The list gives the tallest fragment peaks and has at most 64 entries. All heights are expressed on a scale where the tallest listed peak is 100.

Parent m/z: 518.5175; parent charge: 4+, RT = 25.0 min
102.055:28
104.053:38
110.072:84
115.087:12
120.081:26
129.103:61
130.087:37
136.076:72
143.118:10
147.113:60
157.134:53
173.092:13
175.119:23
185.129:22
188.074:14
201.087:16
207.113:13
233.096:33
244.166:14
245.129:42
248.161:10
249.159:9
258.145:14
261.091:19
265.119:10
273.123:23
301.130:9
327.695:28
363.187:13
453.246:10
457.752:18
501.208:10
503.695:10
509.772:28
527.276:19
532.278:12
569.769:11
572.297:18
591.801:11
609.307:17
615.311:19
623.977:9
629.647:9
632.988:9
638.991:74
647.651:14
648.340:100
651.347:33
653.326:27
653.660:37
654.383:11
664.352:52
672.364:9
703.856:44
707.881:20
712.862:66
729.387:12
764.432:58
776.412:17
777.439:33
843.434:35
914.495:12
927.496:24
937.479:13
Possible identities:
#1 (carb)-LAEYHAKATEHLSTLSEK (0.99)
Modifications: carbamylation on the N-terminus | Molecular formula: C90H143N25O31 | Bond coverage: 11 of 17
Fragment matches:
102.055  immonium E
110.072  immonium H
129.103  a1
130.087  y1-NH3
136.076  immonium Y
147.113  y1
173.092  y3-H2O++
258.145  y2-H2O
363.187  y3
457.752  y8++
501.208  internal AEYH
572.297  y15+++
615.311  y16+++
638.991  y17+++
664.352  y6
672.364  y12++
707.881  y13++
776.412  y14++
777.439  y7
914.495  y8

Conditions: The sample analysed here came from Homo sapiens. Conditions of this sample: material: blood plasma; clinical group: obesity; extract: undepleted plasma digest. Cleaved with trypsin. The technique used to fragment the peptides was HCD.